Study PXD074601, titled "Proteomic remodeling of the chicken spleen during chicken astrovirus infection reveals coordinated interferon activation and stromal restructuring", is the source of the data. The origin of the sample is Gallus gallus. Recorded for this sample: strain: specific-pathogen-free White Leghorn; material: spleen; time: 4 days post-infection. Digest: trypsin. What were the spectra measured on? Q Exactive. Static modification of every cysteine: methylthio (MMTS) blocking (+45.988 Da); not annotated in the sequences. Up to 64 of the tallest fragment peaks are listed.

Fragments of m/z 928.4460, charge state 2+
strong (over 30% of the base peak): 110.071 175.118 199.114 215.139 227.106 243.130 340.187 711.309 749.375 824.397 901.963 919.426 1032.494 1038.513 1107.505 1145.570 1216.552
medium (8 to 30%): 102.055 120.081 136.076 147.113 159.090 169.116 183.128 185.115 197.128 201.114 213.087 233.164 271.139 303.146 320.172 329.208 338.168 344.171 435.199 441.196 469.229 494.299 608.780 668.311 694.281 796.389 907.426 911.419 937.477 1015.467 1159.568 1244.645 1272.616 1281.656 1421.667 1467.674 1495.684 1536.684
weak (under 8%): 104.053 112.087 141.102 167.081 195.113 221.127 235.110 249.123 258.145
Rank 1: YRDFEIPADMTGVWR
Probability correct: 99%
Elemental formula: C84H122N22O24S; Theoretical neutral mass: 1854.8723 Da; Precursor mass error: +2.8 ppm; Bonds covered: 7 of 14; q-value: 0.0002
Explained peaks: 102.055 is imm(E); 104.053 is imm(M); 112.087 is imm(R-NH3); 120.081 is imm(F); 136.076 is imm(Y); 159.090 is imm(W); 175.118 is y1; 258.145 is internal-TGV; 303.146 is b2-NH3; 320.172 is b2; 340.187 is internal-EIP; 344.171 is y2-NH3; 435.199 is b3; 694.281 is b5-NH3; 711.309 is b5; 749.375 is y6; 824.397 is b6; 919.426 is parent-H2O++; 1015.467 is y9-NH3; 1032.494 is y9; 1107.505 is b9; 1145.570 is y10; 1495.684 is b13